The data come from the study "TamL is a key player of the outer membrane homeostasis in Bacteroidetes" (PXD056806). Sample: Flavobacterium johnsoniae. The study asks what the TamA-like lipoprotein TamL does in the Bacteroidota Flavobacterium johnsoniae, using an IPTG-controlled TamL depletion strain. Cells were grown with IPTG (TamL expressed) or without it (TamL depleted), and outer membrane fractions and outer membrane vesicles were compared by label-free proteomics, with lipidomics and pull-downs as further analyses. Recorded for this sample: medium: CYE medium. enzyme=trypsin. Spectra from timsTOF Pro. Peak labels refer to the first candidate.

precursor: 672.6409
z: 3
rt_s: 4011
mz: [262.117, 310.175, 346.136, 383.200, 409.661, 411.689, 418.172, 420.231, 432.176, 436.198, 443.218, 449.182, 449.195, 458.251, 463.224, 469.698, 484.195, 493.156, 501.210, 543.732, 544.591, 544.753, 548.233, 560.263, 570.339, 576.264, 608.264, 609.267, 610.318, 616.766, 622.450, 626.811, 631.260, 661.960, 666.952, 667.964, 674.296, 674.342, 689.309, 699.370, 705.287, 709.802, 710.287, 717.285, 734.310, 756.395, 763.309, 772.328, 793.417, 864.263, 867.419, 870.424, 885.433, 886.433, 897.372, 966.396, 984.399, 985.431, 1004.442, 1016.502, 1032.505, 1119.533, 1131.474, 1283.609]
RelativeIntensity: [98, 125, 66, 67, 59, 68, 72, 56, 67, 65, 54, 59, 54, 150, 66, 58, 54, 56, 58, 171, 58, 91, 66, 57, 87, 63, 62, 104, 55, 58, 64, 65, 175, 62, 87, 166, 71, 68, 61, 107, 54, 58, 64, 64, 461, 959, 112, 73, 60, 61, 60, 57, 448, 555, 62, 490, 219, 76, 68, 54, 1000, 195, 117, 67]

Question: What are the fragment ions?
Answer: 310.175 [y2] | 570.339 [y4] | 699.370 [y5] | 756.395 [y6] | 885.433 [y7] | 443.218 [y7^2] | 1032.505 [y8] | 1119.533 [y9] | 560.263 [y9^2] | 262.117 [b2] | 734.310 [b6] | 897.372 [b7] | 449.195 [b7^2] | 984.399 [b8] | 1131.474 [b9] | 867.419 [y7-18] | 717.285 [b6-17] | 966.396 [b8-18] | 484.195 [b8-17^2] | 666.952 [prec-17^3]

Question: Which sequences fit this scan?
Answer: NFKDNDYSFEGELFYK
How sure: secure, 99%
Close rivals: none

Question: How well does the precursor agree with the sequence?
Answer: A theoretical m/z of 672.6389 puts the error at +3.0 ppm.

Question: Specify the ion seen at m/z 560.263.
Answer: m/z 560.263 represents y9^2, namely the last 9 residues (SFEGELFYK), charge 2+.

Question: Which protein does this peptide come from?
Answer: Outer membrane receptor proteins, mostly Fe transport (SAMN05444388_103133, A0A1M5KNR4), residues 647 to 662.